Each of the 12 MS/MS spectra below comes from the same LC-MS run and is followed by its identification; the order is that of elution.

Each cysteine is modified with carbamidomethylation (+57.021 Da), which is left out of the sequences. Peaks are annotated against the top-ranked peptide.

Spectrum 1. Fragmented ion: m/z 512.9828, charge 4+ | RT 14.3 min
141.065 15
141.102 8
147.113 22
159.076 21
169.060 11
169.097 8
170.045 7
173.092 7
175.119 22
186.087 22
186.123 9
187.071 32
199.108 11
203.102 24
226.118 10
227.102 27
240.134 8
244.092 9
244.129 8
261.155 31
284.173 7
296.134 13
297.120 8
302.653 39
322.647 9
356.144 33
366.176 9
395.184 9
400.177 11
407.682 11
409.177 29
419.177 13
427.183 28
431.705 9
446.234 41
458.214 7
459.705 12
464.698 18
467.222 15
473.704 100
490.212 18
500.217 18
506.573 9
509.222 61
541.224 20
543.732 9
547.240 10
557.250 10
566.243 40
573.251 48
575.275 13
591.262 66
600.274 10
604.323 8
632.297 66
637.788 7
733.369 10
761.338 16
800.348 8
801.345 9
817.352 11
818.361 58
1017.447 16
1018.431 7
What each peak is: 147.113: y1 +K; 261.155: y2 +N; 446.234: y4 +GQ; 575.275: y5 +E; 632.297: y6 +G; 761.338: y7 +E; 818.361: y8 +G; 419.177: b4; 490.212: b5 +A; 591.262: b6 +T; 296.134: b6++; 817.352: b8 +PE; 409.177: b8++; 473.704: b9++ +E; 1017.447: b10 +A; 509.222: b10++; 566.243: b11++ +N; 244.129: y2-NH3; 800.348: y8-H2O; 801.345: y8-NH3; 573.251: b6-H2O; 400.177: b8-H2O++; 464.698: b9-H2O++; 500.217: b10-H2O++; 159.076: internal-GE-CO; 169.060: internal-GE-H2O; 173.092: internal-AT; 186.087: internal-AN; 187.071: internal-GE; 199.108: internal-TP; 227.102: internal-PE; 244.092: internal-GEG; 356.144: internal-PEE; 427.183: internal-PEEA; 541.224: internal-PEEAN
Hits: {"HGSHATPEEANVGEGEGQNK selected as M+1": "99%"}
PTMs: none

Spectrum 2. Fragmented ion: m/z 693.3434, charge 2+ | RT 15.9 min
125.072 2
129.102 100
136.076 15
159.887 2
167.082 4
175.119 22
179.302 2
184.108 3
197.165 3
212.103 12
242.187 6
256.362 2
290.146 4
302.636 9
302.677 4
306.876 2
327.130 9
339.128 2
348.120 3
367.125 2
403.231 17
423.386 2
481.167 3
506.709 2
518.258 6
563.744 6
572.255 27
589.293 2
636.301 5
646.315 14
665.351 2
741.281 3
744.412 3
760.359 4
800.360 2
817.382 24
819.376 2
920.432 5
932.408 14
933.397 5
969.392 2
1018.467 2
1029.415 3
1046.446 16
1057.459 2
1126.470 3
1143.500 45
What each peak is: 175.119: y1 +R; 290.146: y2 +D; 403.231: y3 +L; 518.258: y4 +D; 589.293: y5 +A; 646.315: y6 +G; 760.359: y7 +N; 817.382: y8 +G; 932.408: y9 +D; 1046.446: y10 +N; 1143.500: y11 +P; 572.255: y11++; 636.301: y12++ +K; 242.187: b2 +LK; 800.360: y8-NH3; 1126.470: y11-NH3; 563.744: y11-NH3++; 184.108: internal-PN-CO; 212.103: internal-PN; 327.130: internal-PND
Hits: {"LKPNDGNGADLDR selected as M+1": "99%"}
PTMs: none

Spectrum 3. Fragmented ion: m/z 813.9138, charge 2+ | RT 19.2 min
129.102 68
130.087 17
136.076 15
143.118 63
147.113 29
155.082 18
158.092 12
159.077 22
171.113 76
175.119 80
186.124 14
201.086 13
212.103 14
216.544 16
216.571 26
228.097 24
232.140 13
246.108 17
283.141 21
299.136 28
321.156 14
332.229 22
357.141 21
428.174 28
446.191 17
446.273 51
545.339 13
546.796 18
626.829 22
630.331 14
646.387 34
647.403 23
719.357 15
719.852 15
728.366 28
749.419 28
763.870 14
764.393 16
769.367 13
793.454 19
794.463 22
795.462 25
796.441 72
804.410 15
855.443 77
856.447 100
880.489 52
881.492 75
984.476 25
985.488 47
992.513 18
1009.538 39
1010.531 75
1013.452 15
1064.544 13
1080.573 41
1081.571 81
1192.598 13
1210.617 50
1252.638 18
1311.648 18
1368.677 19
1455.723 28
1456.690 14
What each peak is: 147.113: y1 +K; 332.229: y3 +GK; 446.273: y4 +N; 545.339: y5 +V; 646.387: y6 +T; 793.454: y7 +F; 880.489: y8 +S; 1009.538: y9 +E; 1080.573: y10 +A; 171.113: b2 +VA; 129.102: y1-H2O; 130.087: y1-NH3; 992.513: y9-NH3; 143.118: a2; 228.097: internal-SGT-H2O; 246.108: internal-SGT; 794.463: y7 isotope; 795.462: y7 2nd isotope; 881.492: y8 isotope; 1081.571: y10 isotope
Hits: {"VASGTEAESFTVNGKK selected as M+2": "99%"}
PTMs: none

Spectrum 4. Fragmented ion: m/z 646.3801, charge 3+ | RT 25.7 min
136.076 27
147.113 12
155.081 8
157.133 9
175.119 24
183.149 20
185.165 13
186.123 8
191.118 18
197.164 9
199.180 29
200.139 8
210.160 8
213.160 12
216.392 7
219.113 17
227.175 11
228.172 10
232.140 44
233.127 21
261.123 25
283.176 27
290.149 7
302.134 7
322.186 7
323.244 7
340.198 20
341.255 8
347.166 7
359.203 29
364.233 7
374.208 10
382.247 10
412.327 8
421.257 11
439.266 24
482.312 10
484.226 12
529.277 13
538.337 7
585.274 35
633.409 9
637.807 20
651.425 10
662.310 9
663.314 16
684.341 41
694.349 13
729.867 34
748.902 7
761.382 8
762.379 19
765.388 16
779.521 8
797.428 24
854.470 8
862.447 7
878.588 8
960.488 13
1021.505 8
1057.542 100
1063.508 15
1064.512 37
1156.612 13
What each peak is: 175.119: y1 +R; 232.140: y2 +G; 347.166: y3 +D; 484.226: y4 +H; 585.274: y5 +T; 684.341: y6 +V; 797.428: y7 +I; 960.488: y8 +Y; 1057.542: y9 +P; 529.277: y9++; 1156.612: y10 +V; 228.172: b2 +KV; 341.255: b3 +L; 651.425: b7; 779.521: b8 +K; 878.588: b9 +V; 210.160: b2-H2O; 323.244: b3-H2O; 633.409: b7-H2O; 155.081: internal-GP; 185.165: internal-VL-CO; 186.123: internal-GK; 213.160: internal-VL; 233.127: internal-PY-CO; 261.123: internal-PY; 283.176: internal-PGK; 340.198: internal-GPGK; 374.208: internal-PYI; 382.247: internal-PGKV; 136.076: imm(Y)
Hits: {"KVLVGPGKVPYIVTHDGR selected as M+2": "99%"}
PTMs: none

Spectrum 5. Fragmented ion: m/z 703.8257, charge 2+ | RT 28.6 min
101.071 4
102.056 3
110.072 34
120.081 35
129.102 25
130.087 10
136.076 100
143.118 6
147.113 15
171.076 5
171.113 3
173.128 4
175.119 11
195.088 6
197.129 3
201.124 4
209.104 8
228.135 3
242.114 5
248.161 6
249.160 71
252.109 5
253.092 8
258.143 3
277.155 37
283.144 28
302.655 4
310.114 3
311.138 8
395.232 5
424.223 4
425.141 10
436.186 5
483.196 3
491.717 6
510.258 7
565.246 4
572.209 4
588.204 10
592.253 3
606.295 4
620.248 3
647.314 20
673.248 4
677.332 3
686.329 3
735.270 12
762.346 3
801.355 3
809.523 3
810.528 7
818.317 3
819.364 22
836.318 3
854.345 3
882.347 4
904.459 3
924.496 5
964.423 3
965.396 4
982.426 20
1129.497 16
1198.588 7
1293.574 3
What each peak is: 147.113: y1 +K; 248.161: y2 +T; 395.232: y3 +F; 510.258: y4 +D; 647.314: y5 +H; 762.346: y6 +D; 819.364: y7 +G; 982.426: y8 +Y; 491.717: y8++; 1129.497: y9 +F; 565.246: y9++; 277.155: b2 +IY; 424.223: b3 +F; 129.102: y1-H2O; 130.087: y1-NH3; 801.355: y7-H2O; 964.423: y8-H2O; 965.396: y8-NH3; 249.160: a2; 253.092: internal-DH; 283.144: internal-YF-CO; 310.114: internal-GDH; 311.138: internal-YF; 425.141: internal-GDHD; 110.072: imm(H); 120.081: imm(F); 136.076: imm(Y)
Hits: {"IYFYGDHDFTK selected as M+1": "99%"}
PTMs: none

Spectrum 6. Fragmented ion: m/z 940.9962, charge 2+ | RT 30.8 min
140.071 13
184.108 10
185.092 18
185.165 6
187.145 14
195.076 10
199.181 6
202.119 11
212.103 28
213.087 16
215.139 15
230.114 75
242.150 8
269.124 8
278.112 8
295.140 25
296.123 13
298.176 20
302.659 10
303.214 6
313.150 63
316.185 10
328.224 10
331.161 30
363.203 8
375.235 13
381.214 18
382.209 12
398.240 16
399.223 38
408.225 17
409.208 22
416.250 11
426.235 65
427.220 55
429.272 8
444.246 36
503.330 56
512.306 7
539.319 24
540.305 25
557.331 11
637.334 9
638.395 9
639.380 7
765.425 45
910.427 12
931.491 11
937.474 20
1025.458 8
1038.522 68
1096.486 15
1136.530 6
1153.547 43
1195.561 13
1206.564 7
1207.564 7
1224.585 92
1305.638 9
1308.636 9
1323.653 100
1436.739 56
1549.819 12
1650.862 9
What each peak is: 303.214: y2 +RK; 503.330: y4 +SI; 765.425: y6 +FD; 937.474: y8 +GD; 1038.522: y9 +T; 1153.547: y10 +D; 1224.585: y11 +A; 1323.653: y12 +V; 1436.739: y13 +I; 1549.819: y14 +I; 1650.862: y15 +T; 230.114: b2 +QT; 331.161: b3 +T; 444.246: b4 +I; 557.331: b5 +I; 1136.530: y10-NH3; 1207.564: y11-NH3; 1305.638: y12-H2O; 212.103: b2-H2O; 213.087: b2-NH3; 313.150: b3-H2O; 426.235: b4-H2O; 427.220: b4-NH3; 539.319: b5-H2O; 540.305: b5-NH3; 202.119: a2; 416.250: a4; 931.491: parent-H2O++; 187.145: internal-TI-CO; 215.139: internal-TI; 298.176: internal-TTI-H2O; 316.185: internal-TTI; 328.224: internal-TII; 399.223: internal-IVAD; 429.272: internal-TTII
Hits: {"QTTIIVADTGDFDSIRK selected as M+1": "99%"}
PTMs: none

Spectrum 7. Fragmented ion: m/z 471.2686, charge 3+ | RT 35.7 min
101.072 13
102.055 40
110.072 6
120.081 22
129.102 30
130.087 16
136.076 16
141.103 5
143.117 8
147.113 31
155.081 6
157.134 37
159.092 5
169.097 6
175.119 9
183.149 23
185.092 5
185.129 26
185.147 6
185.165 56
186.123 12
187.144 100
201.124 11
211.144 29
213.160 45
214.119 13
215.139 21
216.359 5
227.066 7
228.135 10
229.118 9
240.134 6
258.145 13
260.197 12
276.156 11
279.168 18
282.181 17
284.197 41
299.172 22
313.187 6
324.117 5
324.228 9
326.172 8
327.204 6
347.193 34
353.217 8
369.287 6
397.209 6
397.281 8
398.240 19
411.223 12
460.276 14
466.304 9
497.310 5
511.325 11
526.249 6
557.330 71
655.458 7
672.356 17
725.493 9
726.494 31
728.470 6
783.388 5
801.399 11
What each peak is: 147.113: y1 +K; 276.156: y2 +E; 347.193: y3 +A; 460.276: y4 +L; 557.330: y5 +P; 279.168: y5++; 672.356: y6 +D; 801.399: y7 +E; 213.160: b2 +VI; 284.197: b3 +A; 397.281: b4 +I; 511.325: b5 +N; 129.102: y1-H2O; 130.087: y1-NH3; 258.145: y2-H2O; 783.388: y7-H2O; 185.165: a2; 369.287: a4; 282.181: internal-PLA; 299.172: internal-AIN; 326.172: internal-DPL; 327.204: internal-INV; 397.209: internal-DPLA; 398.240: internal-AINV; 411.223: internal-PLAE; 102.055: imm(E)
Hits: {"VIAINVEDPLAEK selected as M+1": "99%"}
PTMs: none

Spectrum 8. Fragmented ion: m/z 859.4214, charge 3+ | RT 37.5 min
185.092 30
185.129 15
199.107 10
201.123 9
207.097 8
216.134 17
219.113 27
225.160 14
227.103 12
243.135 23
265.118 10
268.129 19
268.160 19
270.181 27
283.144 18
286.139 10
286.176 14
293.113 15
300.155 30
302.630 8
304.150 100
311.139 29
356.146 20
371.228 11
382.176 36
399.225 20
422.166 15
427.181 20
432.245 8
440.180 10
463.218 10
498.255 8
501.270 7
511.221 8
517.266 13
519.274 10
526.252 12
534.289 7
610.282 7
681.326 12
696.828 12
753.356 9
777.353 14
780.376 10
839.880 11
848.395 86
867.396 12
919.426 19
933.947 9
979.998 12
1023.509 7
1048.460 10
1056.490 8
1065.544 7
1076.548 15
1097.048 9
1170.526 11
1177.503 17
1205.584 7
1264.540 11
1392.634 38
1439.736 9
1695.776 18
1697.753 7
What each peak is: 207.097: y2 +ST; 304.150: y3 +P; 432.245: y4 +K; 519.274: y5 +S; 777.353: y7 +EE; 848.395: y8 +A; 919.426: y9 +A; 1056.490: y10 +H; 1170.526: y11 +N; 1695.776: y16; 270.181: b3 +VGL; 399.225: b4 +E; 286.139: y3-H2O; 501.270: y5-H2O; 839.880: y16-NH3++; 371.228: a4; 300.155: internal-GLE; 356.146: internal-PEE; 382.176: internal-YFA; 422.166: internal-EYF-H2O; 427.181: internal-PEEA; 440.180: internal-EYF; 463.218: internal-GLEY; 526.252: internal-PEEAV
Hits: {"VGLEYFAVPEEAVNHAAEESKPST selected as M+2": "99%"}
PTMs: none

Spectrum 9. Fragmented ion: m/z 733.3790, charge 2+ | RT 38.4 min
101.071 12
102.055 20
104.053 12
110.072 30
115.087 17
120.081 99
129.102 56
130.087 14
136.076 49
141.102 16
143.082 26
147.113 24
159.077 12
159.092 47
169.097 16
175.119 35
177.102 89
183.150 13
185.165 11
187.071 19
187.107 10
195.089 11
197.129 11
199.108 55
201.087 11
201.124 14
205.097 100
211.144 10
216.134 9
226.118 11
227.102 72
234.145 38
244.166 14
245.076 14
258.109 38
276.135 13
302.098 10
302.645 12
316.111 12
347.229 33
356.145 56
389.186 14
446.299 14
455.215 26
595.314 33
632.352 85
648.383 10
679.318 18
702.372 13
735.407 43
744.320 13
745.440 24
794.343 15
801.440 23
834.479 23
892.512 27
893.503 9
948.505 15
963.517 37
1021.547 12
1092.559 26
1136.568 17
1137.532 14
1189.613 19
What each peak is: 147.113: y1 +K; 234.145: y2 +S; 347.229: y3 +L; 446.299: y4 +V; 648.383: y6 +AM; 735.407: y7 +S; 834.479: y8 +V; 963.517: y9 +E; 1092.559: y10 +E; 1189.613: y11 +P; 595.314: y11++; 205.097: b2 +GF; 276.135: b3 +A; 129.102: y1-H2O; 130.087: y1-NH3; 216.134: y2-H2O; 177.102: a2; 356.145: internal-PEE; 389.186: internal-VSAM; 455.215: internal-PEEV; 102.055: imm(E); 104.053: imm(M); 120.081: imm(F)
Hits: {"GFAPEEVSAMVLSK selected as M+1": "99%"}
PTMs: none

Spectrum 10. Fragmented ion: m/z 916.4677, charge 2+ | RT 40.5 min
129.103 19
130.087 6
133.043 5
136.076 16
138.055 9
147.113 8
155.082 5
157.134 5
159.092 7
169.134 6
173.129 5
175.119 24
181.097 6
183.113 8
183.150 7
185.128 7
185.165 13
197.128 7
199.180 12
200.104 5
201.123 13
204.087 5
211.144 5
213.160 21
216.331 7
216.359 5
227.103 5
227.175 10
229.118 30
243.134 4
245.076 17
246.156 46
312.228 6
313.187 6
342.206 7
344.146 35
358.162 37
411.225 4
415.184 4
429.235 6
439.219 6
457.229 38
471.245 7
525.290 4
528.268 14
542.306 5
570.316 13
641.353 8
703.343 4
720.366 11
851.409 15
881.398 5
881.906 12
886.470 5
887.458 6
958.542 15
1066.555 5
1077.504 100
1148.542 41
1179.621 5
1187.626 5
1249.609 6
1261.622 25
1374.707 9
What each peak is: 175.119: y1 +R; 246.156: y2 +A; 720.366: y6; 851.409: y7 +M; 1077.504: y9 +PE; 1148.542: y10 +A; 1261.622: y11 +L; 1374.707: y12 +I; 229.118: b2 +ID; 358.162: b3 +E; 457.229: b4 +V; 570.316: b5 +I; 703.343: y6-NH3; 439.219: b4-H2O; 201.123: a2; 429.235: a4; 157.134: internal-LA-CO; 185.128: internal-LA; 185.165: internal-VI-CO; 199.180: internal-IL-CO; 213.160: internal-VI; 227.103: internal-PE; 227.175: internal-IL; 245.076: internal-DE; 344.146: internal-DEV; 411.225: internal-LAPE; 136.076: imm(Y)
Hits: {"IDEVILAPEMPYVDAR selected as M+1": "99%"}
PTMs: none

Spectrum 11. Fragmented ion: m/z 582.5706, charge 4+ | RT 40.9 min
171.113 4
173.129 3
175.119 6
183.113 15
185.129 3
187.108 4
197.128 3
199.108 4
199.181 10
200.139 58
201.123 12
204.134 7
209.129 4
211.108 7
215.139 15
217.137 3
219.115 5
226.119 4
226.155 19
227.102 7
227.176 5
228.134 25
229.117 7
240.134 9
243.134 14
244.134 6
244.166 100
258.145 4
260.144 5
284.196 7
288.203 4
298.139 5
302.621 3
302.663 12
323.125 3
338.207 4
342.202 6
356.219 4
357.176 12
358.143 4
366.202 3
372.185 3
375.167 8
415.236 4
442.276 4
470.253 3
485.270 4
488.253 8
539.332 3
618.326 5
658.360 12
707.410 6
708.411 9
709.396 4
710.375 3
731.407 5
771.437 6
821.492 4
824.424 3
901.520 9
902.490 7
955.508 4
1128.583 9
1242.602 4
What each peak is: 244.166: y2 +PK; 618.326: y5 +MKD; 731.407: y6 +L; 901.520: y8 +GL; 228.134: b2 +NL; 357.176: b3 +E; 470.253: b4 +L; 226.155: y2-H2O; 211.108: b2-NH3; 200.139: a2; 284.196: internal-LGL; 338.207: internal-LEL-H2O; 356.219: internal-LEL; 358.143: internal-PEM; 372.185: internal-EKN; 375.167: internal-MKD; 415.236: internal-MLGL; 485.270: internal-LEKN; 488.253: internal-LMKD
Hits: {"NLELLEKNPEMLGLLMKDPK selected as M+2": "85%", "NLELLEKN[Deamidated]PEMLGLLMKDPK selected as M+1": "5%"}
Either deamidation, or the instrument picked a heavier isotope.
PTMs: none

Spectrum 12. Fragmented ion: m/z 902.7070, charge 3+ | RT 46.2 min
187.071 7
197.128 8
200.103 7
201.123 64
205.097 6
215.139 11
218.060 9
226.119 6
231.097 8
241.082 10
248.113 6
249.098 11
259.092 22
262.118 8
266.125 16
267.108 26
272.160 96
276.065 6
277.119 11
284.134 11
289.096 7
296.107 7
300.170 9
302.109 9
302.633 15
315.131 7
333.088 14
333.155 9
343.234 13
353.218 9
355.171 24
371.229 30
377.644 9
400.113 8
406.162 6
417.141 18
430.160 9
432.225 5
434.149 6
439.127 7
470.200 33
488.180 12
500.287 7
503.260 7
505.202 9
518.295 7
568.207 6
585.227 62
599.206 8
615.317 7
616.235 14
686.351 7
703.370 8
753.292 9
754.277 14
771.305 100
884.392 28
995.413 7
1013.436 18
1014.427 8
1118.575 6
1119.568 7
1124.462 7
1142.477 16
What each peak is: 284.134: y2 +QH; 355.171: y3 +A; 470.200: y4 +D; 585.227: y5 +D; 771.305: y6 +W; 884.392: y7 +I; 1013.436: y8 +E; 1142.477: y9 +E; 201.123: b2 +SI; 272.160: b3 +A; 371.229: b4 +V; 518.295: b5 +F; 703.370: b7 +NA; 266.125: y2-H2O; 267.108: y2-NH3; 568.207: y5-NH3; 753.292: y6-H2O; 754.277: y6-NH3; 377.644: y6-NH3++; 995.413: y8-H2O; 1124.462: y9-H2O; 353.218: b4-H2O; 500.287: b5-H2O; 615.317: b6-NH3; 686.351: b7-NH3; 343.234: a4; 187.071: internal-DA; 200.103: internal-AQ; 205.097: internal-GF; 218.060: internal-GC; 231.097: internal-EE-CO; 241.082: internal-EE-H2O; 259.092: internal-EE; 262.118: internal-FN; 276.065: internal-CD; 277.119: internal-FE; 289.096: internal-AGC; 300.170: internal-IW; 315.131: internal-DAQ; 333.088: internal-CDG; 333.155: internal-FNA; 406.162: internal-FEE; 417.141: internal-WDD; 430.160: internal-DDAQ; 432.225: internal-AVFN; 439.127: internal-YCD; 488.180: internal-WDDA
Hits: {"SIAVFNAGCYCDGFEEIWDDAQH selected as M+2": "90%", "SIAVFN[Deamidated]AGCYCDGFEEIWDDAQH selected as M+1": "5%"}
Either deamidation, or the instrument picked a heavier isotope.
PTMs: only the fixed ones

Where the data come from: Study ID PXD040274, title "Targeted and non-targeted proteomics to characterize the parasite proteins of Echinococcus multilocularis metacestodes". Source organism: Echinococcus multilocularis. Recorded for this sample: material: metacestode vesicle tissue; method: nanoLC C18, Q Exactive, data-dependent label-free. Peptides were produced with trypsin as the protease. For these spectra the fragmentation method was HCD.